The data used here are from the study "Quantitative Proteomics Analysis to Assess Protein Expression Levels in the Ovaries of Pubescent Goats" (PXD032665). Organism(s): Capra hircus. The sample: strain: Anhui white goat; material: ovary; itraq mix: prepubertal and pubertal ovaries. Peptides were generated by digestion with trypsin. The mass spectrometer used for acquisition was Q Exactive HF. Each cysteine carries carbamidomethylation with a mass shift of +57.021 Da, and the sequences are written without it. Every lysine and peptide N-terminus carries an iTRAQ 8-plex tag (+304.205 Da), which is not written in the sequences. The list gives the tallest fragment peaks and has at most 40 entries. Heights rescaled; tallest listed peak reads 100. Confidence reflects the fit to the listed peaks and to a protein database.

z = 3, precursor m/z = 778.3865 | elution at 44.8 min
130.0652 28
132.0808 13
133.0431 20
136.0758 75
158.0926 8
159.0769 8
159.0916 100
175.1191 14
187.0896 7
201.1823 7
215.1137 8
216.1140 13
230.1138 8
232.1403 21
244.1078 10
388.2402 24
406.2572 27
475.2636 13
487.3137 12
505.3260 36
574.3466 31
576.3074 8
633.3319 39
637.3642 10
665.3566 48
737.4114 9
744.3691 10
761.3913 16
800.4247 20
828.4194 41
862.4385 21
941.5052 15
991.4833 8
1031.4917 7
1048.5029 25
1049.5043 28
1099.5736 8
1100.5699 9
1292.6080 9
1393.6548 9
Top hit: TVCYITGWGETQGTSGVGR
Chance of being right: 99%
Could also be: n/a
PTMs: only the fixed ones | Chemical formula: C93[13C]7H157N28[15N]O33S | Calculated mass: 2332.1424 Da | Error: -2.0 ppm | Bonds covered: 15 of 18 | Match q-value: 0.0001 | Source protein: Plasminogen (PLG, A0A452E7A0) | Species: Capra hircus | Observed mass: 2332.138 Da | Stretches of unproven order: T6-G7, S15-V17
Matched peaks:
130.0652 28 unknown
132.0808 13 unknown
133.0431 20 Imm-C(cam)
136.0758 75 Imm-Y
158.0926 8 y1-NH3
159.0769 8 TG internal
159.0916 100 Imm-W
175.1191 14 y1
187.0896 7 unknown
201.1823 7 unknown
215.1137 8 y2-NH3
216.1140 13 GW-CO internal
230.1138 8 TQ internal
232.1403 21 y2
244.1078 10 GW internal
388.2402 24 unknown
406.2572 27 b1
475.2636 13 y5
487.3137 12 b2-H2O
505.3260 36 b2
574.3466 31 unknown
576.3074 8 y6
633.3319 39 y7
637.3642 10 a3
665.3566 48 b3
737.4114 9 unknown
744.3691 10 y8-NH3
761.3913 16 y8
800.4247 20 a4
828.4194 41 b4
862.4385 21 y9
941.5052 15 b5
991.4833 8 y10
1031.4917 7 unknown
1048.5029 25 y11
1049.5043 28 y11+i
1099.5736 8 b7
1100.5699 9 b7+i
1292.6080 9 unknown
1393.6548 9 unknown